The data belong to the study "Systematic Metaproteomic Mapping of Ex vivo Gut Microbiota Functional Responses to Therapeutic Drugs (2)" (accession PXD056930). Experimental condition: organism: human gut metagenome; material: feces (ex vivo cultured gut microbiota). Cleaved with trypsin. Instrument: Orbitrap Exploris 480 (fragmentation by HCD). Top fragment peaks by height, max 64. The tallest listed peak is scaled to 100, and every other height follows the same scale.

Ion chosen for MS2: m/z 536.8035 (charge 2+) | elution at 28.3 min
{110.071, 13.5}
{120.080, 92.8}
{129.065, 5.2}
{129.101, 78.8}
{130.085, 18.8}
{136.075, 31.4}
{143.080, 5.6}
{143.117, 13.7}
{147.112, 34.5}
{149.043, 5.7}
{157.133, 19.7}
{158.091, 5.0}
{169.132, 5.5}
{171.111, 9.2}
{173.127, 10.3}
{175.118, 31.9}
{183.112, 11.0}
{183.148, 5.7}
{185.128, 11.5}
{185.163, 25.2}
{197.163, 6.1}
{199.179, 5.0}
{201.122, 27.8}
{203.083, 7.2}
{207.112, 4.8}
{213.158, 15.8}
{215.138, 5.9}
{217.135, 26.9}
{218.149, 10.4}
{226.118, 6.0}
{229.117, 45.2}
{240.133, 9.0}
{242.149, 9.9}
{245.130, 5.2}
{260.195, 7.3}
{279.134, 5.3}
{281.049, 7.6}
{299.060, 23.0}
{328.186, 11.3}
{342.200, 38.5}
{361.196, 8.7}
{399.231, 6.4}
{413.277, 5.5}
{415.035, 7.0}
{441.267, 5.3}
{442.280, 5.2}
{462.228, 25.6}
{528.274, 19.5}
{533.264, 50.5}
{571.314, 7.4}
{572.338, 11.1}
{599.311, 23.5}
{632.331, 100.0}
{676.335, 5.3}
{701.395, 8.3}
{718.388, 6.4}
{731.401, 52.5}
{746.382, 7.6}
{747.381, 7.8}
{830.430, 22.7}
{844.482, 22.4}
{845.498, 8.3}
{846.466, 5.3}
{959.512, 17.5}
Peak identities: {"632.33": "y6", "731.40": "y7", "533.26": "y5", "229.12": "b2", "342.20": "b3", "175.12": "y1", "201.12": "a2", "462.23": "y4", "844.48": "y8", "959.51": "y9", "328.19": "int DLV", "441.27": "b4", "158.09": "y1-NH3"}
Best hit: LDLVVAGTER - 99%
Calculated mass: 1071.5924 Da
Intensity explained: 38%
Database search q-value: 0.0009